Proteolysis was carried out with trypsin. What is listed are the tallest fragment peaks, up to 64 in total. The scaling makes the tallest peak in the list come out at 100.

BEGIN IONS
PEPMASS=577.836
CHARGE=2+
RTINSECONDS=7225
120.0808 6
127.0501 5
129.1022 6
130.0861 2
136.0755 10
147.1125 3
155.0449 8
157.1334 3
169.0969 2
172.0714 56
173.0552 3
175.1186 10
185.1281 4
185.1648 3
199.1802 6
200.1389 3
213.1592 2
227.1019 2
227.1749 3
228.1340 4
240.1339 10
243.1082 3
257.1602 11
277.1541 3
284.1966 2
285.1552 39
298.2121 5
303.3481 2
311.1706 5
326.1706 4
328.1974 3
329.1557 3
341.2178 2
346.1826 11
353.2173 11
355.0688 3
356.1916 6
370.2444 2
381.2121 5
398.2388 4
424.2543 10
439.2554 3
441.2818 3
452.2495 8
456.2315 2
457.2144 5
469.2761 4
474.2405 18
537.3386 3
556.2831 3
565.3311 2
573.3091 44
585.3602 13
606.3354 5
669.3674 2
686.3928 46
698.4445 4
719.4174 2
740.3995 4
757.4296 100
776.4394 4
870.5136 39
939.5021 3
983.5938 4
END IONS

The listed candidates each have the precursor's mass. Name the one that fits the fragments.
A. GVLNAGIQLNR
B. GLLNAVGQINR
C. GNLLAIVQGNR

C. Matching b and y ions: 1 for A, 6 for B and 12 for C.

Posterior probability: 0.99
Ions assigned: 155.0449 b2-NH3+ | 157.1334 int(LA-CO) | 172.0714 b2+ | 175.1186 y1+ | 185.1281 int(LA) | 185.1648 int(IV-CO) | 199.1802 int(LL-CO) | 200.1389 int(NL-CO) | 213.1592 int(IV) | 227.1749 int(LL) | 228.1340 int(NL) | 257.1602 a3+ | 284.1966 int(AIV) | 285.1552 b3+ | 298.2121 int(LLA) | 329.1557 y3-NH3+ | 341.2178 int(NLL) | 346.1826 y3+ | 370.2444 a4+ | 381.2121 b4-NH3+ | 398.2388 b4+ | 441.2818 a5+ | 452.2495 b5-NH3+ | 456.2315 y4-H2O+ | 457.2144 y4-NH3+ | 469.2761 b5+ | 474.2405 y4+ | 556.2831 y5-NH3+ | 565.3311 b6-NH3+ | 573.3091 y5+ | 669.3674 y6-NH3+ | 686.3928 y6+ | 740.3995 y7-NH3+ | 757.4296 y7+ | 870.5136 y8+ | 983.5938 y9+